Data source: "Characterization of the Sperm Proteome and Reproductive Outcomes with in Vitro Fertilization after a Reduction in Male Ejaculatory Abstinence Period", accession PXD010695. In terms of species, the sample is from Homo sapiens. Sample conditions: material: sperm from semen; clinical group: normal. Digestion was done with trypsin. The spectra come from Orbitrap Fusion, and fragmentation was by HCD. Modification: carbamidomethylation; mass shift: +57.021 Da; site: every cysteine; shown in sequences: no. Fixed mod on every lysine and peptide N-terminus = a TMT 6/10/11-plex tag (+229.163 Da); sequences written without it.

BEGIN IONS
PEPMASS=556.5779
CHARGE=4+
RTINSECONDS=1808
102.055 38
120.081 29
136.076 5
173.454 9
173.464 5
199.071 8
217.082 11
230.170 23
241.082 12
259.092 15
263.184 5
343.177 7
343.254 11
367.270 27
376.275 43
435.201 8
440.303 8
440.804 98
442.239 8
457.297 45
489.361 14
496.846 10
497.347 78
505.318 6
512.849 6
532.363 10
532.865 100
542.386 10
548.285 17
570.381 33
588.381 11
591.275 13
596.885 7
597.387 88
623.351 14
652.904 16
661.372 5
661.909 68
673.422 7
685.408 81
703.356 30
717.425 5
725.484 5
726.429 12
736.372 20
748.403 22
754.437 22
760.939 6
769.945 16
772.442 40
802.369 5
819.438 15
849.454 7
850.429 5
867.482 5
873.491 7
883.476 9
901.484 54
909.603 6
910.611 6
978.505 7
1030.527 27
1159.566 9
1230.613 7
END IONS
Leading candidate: INLN(deam)SEEEALFKK
Match confidence: 0.99
Competing matches: none found
Elemental formula: C92[13C]12H170N19[15N]3O30 | Share of listed intensity explained: 78% | Bond coverage: 12 of 12 | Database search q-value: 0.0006 | From protein: L-lactate dehydrogenase C chain (LDHC, P07864) | Observed mass: 2222.282 Da
Fragment ions:
  532.865 y5++
  440.804 y3++
  597.387 y6++
  685.408 b4
  497.347 y4++
  661.909 y7++
  901.484 b6
  457.297 b2
  376.275 y1
  772.442 b5
  102.055 imm E
  570.381 b3
  120.081 imm F
  367.270 y2++
  1030.527 b7
  230.170 cleaved tag
  754.437 b5-H2O
  769.945 y9++
  652.904 y7-H2O++
  259.092 int(EE)
  241.082 int(EE-H2O)
  726.429 y8++
  343.254 b1
  588.381 y6-H2O++
  217.082 int(SE)
  542.386 a3
  1159.566 b8
  883.476 b6-H2O
  199.071 int(SE-H2O)
  873.491 a6
  1230.613 b9
  760.939 y9-H2O++
  717.425 y8-H2O++